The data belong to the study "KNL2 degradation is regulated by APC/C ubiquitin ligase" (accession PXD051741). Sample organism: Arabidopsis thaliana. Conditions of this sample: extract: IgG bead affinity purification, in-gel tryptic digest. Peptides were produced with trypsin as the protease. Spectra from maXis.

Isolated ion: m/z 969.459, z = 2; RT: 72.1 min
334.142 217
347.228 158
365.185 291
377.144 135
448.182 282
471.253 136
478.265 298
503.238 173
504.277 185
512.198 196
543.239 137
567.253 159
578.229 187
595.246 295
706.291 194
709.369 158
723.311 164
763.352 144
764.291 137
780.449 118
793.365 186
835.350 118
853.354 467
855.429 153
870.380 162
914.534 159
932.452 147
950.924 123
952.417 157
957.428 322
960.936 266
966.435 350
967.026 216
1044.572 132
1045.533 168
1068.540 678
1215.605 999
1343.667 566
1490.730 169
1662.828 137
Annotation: 365.185 y3, 478.265 y4, 855.429 y7, 1068.540 y9, 1215.605 y10, 1343.667 y11, 1490.730 y12, 334.142 b3, 448.182 b4, 595.246 b5, 723.311 b6, 870.380 b7, 578.229 b5-NH3, 706.291 b6-NH3, 853.354 b7-NH3, 952.417 b8-NH3, 567.253 a5, 960.936 p-NH3²⁺, 377.144 internal FDN
First choice: AFDNFQFVNFTEIM(+15.99)AK (80%); else AFDNFQFVNFTEIMSK (10%)
The fragments do not clearly separate these candidates.